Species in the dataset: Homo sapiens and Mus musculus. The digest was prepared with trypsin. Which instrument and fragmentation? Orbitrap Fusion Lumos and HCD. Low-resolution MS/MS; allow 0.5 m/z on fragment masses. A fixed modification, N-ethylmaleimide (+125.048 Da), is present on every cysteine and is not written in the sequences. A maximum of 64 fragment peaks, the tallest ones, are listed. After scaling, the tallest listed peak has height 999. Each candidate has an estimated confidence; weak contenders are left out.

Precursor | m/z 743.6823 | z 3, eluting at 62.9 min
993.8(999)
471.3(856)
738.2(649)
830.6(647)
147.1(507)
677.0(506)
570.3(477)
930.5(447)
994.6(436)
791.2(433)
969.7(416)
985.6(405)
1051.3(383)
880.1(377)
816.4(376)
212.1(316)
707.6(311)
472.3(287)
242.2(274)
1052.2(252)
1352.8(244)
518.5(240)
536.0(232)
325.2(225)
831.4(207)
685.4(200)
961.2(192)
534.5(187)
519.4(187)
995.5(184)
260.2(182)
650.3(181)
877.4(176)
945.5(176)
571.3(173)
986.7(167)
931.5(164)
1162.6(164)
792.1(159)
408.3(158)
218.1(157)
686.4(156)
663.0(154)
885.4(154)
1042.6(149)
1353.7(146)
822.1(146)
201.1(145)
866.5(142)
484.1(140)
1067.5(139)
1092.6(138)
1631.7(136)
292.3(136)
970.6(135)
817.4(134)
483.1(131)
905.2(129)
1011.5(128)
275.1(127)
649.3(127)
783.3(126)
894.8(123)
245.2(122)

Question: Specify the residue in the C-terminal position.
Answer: Lysine, K.

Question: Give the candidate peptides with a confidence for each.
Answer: KYEDICPSTHNMDVPNIK
Reliability: secure

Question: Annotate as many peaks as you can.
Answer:
147.1: y1
260.2: y2
471.3: y4
570.3: y5
685.4: y6
816.4: y7
930.5: y8
1067.5: y9
534.5: y9++
1352.8: y12
677.0: y12++
791.2: y13++
905.2: y15++
969.7: y16++
1051.3: y17++
292.3: b2
649.3: b5
325.2: b5++
877.4: b6
1162.6: b9
650.3: b10++
707.6: b11++
830.6: b13++
880.1: b14++
985.6: b16++
242.2: y2-H2O
275.1: b2-NH3
472.3: y4 13C
571.3: y5 13C
817.4: y7 13C
931.5: y8 13C
1353.7: y12 13C

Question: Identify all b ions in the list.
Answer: b2, b5, b6, b9, b10, b11, b13, b14 and b16.

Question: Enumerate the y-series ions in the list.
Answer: y1, y2, y4, y5, y6, y7, y8, y9, y12, y13, y15, y16 and y17.

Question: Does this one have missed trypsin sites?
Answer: Yes; the enzyme missed 1, after K1.

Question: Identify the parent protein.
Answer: Eukaryotic translation initiation factor 5A-1 (EIF5A, P63241, Homo sapiens), residues 68 to 85; it is shared, with other genes numbering 2.